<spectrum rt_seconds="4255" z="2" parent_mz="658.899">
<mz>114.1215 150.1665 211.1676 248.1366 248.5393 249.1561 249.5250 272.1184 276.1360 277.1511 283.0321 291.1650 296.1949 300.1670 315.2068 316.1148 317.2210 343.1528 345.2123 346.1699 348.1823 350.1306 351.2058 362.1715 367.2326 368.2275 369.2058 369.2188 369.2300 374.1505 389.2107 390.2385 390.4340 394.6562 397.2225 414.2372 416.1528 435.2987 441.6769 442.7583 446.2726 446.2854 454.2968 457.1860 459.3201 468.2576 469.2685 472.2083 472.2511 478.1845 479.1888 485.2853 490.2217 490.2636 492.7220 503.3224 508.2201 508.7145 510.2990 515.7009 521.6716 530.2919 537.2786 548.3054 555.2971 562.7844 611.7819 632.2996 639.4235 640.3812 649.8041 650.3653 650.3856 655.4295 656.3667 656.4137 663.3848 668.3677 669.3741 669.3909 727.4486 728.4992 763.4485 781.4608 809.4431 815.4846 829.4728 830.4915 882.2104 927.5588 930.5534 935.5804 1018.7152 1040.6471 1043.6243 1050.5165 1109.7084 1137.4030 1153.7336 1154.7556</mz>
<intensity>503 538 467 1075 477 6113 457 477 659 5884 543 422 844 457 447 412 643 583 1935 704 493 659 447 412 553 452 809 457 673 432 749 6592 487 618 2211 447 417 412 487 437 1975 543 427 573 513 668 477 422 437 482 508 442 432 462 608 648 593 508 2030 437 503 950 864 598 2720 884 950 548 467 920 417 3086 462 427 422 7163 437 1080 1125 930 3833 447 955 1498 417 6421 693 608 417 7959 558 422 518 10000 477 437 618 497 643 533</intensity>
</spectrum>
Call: YLLISAPLWIK
Match confidence: confident, 99%
Calculated monoisotopic mass: 1315.7904 Da | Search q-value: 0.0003 | From protein: Focadhesin (FOCAD, Q5VW36) | Residues: 1465-1475 | Observed mass: 1315.783 Da | Order not shown by the fragments: P7-L8, W9-K11
Peaks accounted for: 446.2726: y3 | 656.4137: y5 | 727.4486: y6 | 927.5588: y8 | 1040.6471: y9 | 1153.7336: y10 | 277.1511: b2 | 390.2385: b3 | 503.3224: b4 | 249.1561: a2 | 650.3856: precursor-NH3^2 | 397.2225: int(PLW) | 468.2576: int(APLW)

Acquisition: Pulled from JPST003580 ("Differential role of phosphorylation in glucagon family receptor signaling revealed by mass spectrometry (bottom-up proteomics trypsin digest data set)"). Organism(s): Homo sapiens. The sample: strain: FreeStyle 293-F; material: cells; treatment: biotinylated GCGR agonist; dose: 1 µM; time: 10 min. The digest was prepared with trypsin.